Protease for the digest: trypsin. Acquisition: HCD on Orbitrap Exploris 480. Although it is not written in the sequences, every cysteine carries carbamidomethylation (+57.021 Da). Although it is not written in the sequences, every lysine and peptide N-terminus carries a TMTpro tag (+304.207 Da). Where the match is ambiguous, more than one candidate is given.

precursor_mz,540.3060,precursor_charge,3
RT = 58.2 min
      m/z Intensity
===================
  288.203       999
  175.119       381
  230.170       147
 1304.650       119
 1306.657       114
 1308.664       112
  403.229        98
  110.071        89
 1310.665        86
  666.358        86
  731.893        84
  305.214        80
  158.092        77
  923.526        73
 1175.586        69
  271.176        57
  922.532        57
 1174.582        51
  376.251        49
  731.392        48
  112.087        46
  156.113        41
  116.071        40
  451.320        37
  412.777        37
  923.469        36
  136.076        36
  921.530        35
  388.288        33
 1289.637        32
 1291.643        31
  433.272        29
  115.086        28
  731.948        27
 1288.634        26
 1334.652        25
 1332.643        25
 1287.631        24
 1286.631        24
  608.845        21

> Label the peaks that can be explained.
112.087 = immonium R-NH3, 136.076 = immonium Y, 158.092 = y1-NH3, 175.119 = y1, 271.176 = y2-NH3, 288.203 = y2, 305.214 = tag ion, 403.229 = y3, 412.777 = b2++, 608.845 = b5++, 666.358 = b6++

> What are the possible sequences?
{"SKYNDDIR": "99%"}

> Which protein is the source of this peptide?
Mitochondrial fission 1 protein (FIS1, Q9Y3D6), residues 45 to 52.

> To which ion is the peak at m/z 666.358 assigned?
That peak, m/z 666.358, is b6++: the first 6 residues (SKYNDD), charge 2+.

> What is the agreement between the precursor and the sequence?
Theoretical m/z = 540.3063, thus error = -0.6 ppm.